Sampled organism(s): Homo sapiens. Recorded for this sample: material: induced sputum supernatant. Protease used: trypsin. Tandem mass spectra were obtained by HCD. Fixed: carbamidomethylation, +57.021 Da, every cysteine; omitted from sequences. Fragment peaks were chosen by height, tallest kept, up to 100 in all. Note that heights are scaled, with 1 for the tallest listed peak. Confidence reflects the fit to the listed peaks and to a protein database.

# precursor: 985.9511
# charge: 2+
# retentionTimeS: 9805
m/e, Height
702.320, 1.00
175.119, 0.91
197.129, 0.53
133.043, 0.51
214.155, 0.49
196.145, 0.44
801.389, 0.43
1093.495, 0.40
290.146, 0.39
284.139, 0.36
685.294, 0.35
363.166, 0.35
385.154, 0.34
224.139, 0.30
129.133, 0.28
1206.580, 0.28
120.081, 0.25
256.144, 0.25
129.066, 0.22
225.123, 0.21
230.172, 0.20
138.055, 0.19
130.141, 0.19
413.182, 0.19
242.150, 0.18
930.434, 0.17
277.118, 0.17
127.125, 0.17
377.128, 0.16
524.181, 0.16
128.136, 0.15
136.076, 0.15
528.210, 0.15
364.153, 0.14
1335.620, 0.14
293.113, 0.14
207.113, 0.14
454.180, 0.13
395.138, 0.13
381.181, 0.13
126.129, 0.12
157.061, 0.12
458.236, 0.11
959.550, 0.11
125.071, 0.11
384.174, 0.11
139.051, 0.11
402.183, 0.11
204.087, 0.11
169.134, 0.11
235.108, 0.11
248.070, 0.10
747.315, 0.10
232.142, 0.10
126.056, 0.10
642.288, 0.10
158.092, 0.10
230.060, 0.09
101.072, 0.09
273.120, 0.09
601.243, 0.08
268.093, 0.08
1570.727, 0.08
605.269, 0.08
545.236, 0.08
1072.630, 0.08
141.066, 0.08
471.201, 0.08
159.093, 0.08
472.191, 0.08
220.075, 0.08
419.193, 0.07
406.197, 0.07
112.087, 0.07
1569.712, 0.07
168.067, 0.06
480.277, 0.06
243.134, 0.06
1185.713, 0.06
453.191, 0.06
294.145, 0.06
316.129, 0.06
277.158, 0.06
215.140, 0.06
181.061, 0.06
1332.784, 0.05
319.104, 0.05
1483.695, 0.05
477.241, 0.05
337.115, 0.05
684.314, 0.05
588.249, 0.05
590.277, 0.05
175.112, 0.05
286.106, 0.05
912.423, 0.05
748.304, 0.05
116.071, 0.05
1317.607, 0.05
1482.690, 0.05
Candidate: QLCSFEIYEVPWEDR
Reliability: highly likely
Not ruled out: none in contention
Modified residues: only the fixed ones
Formula: C89H127N21O28S
Calculated monoisotopic mass: 1969.8880 Da
Intensity explained: 70%
Bonds covered: 13 of 14
What each peak is: 101.07 is a1; 112.09 is imm. R-NH3; 120.08 is imm. F; 133.04 is imm. C(cam); 136.08 is imm. Y; 158.09 is y1-NH3; 159.09 is imm. W; 169.13 is internal VP-CO; 175.12 is y1; 197.13 is internal VP; 207.11 is internal SF-CO; 214.16 is a2; 215.14 is internal EI-CO; 220.08 is internal CS-CO; 224.14 is b2-H2O; 225.12 is b2-NH3; 230.06 is internal CS-H2O; 235.11 is internal SF; 242.15 is b2; 243.13 is internal EI; 248.07 is internal CS; 256.14 is internal PW-CO; 273.12 is y2-NH3; 277.12 is internal FE; 284.14 is internal PW; 290.15 is y2; 293.11 is internal YE; 316.13 is internal WE; 364.15 is internal SFE; 377.13 is internal CSF-H2O; 384.17 is b3-H2O; 385.15 is b3-NH3; 395.14 is internal CSF; 402.18 is b3; 406.20 is internal EIY; 413.18 is internal PWE; 419.19 is y3; 471.20 is b4-H2O; 472.19 is b4-NH3; 524.18 is internal CSFE; 528.21 is internal PWED; 605.27 is y4; 684.31 is y5-H2O; 685.29 is y5-NH3; 702.32 is y5; 747.32 is b6-H2O; 748.30 is b6-NH3; 801.39 is y6; 912.42 is y7-H2O; 930.43 is y7; 1093.50 is y8; 1206.58 is y9; 1317.61 is y10-H2O; 1335.62 is y10; 1482.69 is y11; 1483.70 is y11 isotope; 1569.71 is y12; 1570.73 is y12 isotope